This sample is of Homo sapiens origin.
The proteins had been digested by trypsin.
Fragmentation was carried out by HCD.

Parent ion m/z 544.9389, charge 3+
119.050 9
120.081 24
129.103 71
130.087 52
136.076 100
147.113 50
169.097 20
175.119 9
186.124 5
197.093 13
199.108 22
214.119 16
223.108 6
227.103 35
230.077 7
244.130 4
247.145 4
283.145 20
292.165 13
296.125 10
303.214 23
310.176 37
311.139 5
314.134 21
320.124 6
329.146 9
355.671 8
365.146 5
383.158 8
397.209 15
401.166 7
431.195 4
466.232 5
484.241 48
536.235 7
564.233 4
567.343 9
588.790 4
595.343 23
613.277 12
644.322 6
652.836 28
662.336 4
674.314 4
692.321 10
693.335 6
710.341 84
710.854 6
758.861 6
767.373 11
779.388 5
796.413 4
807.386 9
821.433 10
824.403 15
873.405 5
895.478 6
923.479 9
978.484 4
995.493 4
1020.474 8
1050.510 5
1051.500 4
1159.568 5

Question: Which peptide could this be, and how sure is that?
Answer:
1) VNDKRFYPESSYK, probability 99%

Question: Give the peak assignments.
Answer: 120.081 (imm(F)); 129.103 (y1-H2O); 130.087 (y1-NH3); 136.076 (imm(Y)); 147.113 (y1); 186.124 (a2); 197.093 (b2-NH3); 199.108 (y3++); 214.119 (b2); 227.103 (internal PE); 230.077 (internal ND); 244.130 (internal DK); 292.165 (y2-H2O); 296.125 (internal PES-H2O); 310.176 (y2); 311.139 (b3-H2O); 314.134 (internal PES); 329.146 (b3); 355.671 (y6++); 397.209 (y3); 401.166 (internal PESS); 466.232 (y4-H2O); 484.241 (y4); 564.233 (internal PESSY); 588.790 (y9++); 644.322 (y10-NH3++); 652.836 (y10++); 692.321 (y6-H2O); 710.341 (y6); 758.861 (y12-NH3++); 767.373 (y12++); 873.405 (y7); 895.478 (a7); 923.479 (b7); 1020.474 (y8)

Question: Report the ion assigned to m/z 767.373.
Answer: mz=767.373; ion=y12++; description=the last 12 residues (NDKRFYPESSYK), charge 2+

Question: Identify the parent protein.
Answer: Occludin (OCLN, Q16625), residues 331 to 343.